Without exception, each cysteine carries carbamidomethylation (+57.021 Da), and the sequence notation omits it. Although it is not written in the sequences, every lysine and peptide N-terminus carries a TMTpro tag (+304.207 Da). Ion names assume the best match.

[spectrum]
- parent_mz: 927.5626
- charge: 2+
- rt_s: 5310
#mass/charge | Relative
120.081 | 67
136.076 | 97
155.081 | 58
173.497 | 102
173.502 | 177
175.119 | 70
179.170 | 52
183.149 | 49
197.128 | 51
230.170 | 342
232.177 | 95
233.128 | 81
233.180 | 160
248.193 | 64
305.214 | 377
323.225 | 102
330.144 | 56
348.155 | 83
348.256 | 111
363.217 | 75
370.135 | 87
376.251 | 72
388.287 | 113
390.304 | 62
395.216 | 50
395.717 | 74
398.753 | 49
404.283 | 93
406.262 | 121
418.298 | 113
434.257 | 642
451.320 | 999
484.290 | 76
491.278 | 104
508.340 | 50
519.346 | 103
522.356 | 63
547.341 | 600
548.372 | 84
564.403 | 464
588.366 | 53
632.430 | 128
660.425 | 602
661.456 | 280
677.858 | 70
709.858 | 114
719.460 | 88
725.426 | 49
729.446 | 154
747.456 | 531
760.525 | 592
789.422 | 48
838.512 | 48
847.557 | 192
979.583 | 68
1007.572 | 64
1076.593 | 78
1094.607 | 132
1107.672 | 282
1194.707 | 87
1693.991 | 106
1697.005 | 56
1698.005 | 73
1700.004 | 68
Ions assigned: {"451.320": "y_1", "434.257": "b_1", "660.425": "b_3", "547.341": "b_2", "760.525": "y_4", "747.456": "b_4", "564.403": "y_2", "305.214": "intact tag", "1107.672": "y_7", "847.557": "y_5", "729.446": "b_4-H2O", "1094.607": "b_7", "632.430": "a_3", "406.262": "a_1", "519.346": "a_2", "136.076": "immonium Y", "719.460": "a_4", "1194.707": "y_8", "348.155": "SPY internal", "1076.593": "b_7-H2O", "979.583": "a_6", "1007.572": "b_6", "330.144": "SPY-H2O internal", "197.128": "PV internal"}
Peptide call: ELLSPYSPVLK
Conf.: high
PTMs: only the fixed ones
Molecular formula: C75[13C]14H146N14[15N]4O23
Calculated mass: 1853.1159 Da
Error: -2.8 ppm
Intensity explained: 64%
Species: Rattus norvegicus
Observed mass: 1853.111 Da

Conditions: The sample originates from Rattus norvegicus. Sample conditions: material: whole brain. Enzyme used for proteolysis: trypsin. How were the spectra acquired? On Orbitrap Fusion, using HCD.